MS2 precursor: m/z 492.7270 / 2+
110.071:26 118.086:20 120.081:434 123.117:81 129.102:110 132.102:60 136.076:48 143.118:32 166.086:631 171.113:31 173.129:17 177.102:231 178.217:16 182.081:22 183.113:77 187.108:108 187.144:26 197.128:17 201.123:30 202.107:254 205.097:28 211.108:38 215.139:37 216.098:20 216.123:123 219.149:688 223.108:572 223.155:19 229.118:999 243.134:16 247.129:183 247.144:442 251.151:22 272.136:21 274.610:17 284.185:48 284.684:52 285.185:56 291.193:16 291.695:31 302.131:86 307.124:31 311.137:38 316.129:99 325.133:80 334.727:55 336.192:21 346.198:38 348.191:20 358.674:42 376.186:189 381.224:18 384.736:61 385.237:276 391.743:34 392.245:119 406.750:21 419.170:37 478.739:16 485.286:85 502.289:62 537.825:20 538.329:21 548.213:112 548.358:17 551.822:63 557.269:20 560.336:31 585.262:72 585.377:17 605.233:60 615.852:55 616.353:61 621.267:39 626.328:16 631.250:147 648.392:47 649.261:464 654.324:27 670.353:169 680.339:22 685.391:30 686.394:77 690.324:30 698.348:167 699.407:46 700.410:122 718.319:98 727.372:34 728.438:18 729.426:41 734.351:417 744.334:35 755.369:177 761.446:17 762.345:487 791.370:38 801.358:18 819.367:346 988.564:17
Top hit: RDM[Oxidation]ETIGF (99%)
PTMs: oxidation on M3
Chemical formula: C41H65N11O15S
Calculated mass: 983.4382 Da
Bond coverage: 6 of 7
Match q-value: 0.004
Species: Homo sapiens
Identified fragments: 120.08 is imm(F), 166.09 is y1, 205.10 is y2-H2O, 223.11 is y2, 272.14 is b2, 274.61 is b4^2, 316.13 is b5-H2O^2, 325.13 is b5^2, 336.19 is y3, 419.17 is b3, 548.21 is b4, 585.26 is b5-CH4SO, 621.27 is a5, 631.25 is b5-H2O, 649.26 is b5, 698.35 is b6-CH4SO, 734.35 is a6, 744.33 is b6-H2O, 755.37 is b7-CH4SO, 762.35 is b6, 791.37 is a7, 801.36 is b7-H2O, 819.37 is b7

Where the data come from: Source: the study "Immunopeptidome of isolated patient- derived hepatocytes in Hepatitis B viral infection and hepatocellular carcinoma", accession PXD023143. The specimen is from Homo sapiens. Sample details: extract: HLA-I bound peptides (immunoprecipitation). Digestion protocol: none (no protease). These are HCD spectra acquired on Orbitrap Fusion Lumos.